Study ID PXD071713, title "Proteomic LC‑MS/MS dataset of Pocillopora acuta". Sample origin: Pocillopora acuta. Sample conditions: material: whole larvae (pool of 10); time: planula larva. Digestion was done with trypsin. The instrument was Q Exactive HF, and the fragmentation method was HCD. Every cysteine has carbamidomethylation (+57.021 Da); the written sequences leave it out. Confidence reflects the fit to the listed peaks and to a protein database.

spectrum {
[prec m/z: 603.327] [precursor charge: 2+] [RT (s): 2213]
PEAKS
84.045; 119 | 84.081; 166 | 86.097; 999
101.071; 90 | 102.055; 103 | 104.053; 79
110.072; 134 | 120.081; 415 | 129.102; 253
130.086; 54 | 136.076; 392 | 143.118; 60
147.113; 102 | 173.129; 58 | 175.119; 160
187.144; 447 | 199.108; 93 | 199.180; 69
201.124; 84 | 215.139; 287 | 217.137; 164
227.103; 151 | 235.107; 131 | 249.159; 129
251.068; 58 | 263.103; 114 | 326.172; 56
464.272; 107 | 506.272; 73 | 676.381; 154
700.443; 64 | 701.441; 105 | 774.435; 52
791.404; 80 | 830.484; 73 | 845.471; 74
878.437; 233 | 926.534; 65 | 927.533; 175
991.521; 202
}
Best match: TLLSDGIFSPR
Match confidence: fairly confident
Intensity explained: 52% | Bond coverage: 6 of 10 | Measured neutral mass: 1204.639 Da | Residues whose order the peaks leave open: T1-L2, G6-I7, F8-P10
Assigned peaks: L/I immonium (86.097), a2 (187.144), F immonium (120.081), b2 (215.139), y8 (878.437), y9 (991.521), y1 (175.119), y6 (676.381), internal FS (235.107), internal LS (201.124), y7 (791.404), y4 (506.272), internal LS-28 (173.129)